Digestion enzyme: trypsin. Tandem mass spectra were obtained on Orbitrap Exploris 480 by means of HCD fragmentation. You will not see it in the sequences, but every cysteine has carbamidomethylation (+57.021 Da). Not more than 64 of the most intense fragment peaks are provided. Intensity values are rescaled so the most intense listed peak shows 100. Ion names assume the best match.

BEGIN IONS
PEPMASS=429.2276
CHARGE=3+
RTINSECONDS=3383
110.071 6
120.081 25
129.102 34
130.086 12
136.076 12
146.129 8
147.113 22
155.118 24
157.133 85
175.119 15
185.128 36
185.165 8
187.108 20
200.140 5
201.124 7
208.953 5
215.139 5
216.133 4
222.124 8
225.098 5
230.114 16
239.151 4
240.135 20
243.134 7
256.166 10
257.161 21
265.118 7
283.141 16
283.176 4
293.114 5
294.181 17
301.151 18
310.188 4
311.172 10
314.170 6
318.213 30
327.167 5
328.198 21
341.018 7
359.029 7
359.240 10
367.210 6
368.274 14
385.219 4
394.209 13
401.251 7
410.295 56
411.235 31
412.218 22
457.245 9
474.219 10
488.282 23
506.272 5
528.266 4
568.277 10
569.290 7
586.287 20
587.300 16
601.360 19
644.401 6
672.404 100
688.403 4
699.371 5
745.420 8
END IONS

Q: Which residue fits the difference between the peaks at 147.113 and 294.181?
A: The residue mass of phenylalanine (F) is 147.068, which matches the gap of 147.068.

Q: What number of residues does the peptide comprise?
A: 10 amino acid residues.

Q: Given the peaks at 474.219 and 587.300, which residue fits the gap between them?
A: The residue matching the gap of 113.081 is leucine or isoleucine (L/I), residue mass 113.084.

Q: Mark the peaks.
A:
147.113	y1
294.181	y2
457.245	y3
586.287	y4
699.371	y5
216.133	b2
474.219	b4
587.300	b5
129.102	y1-H2O
130.086	y1-NH3
568.277	y4-H2O
327.167	b3-H2O
569.290	b5-H2O
120.081	Imm-F
136.076	Imm-Y

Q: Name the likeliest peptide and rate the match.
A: SKEELIEYFK, probability 0.99

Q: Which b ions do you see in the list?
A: b2, b4 and b5.

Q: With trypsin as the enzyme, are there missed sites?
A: Uncut after K2; total 1.

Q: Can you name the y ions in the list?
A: y1, y2, y3, y4 and y5.

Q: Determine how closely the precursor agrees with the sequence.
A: +0.6 ppm, based on a calculated m/z of 429.2273.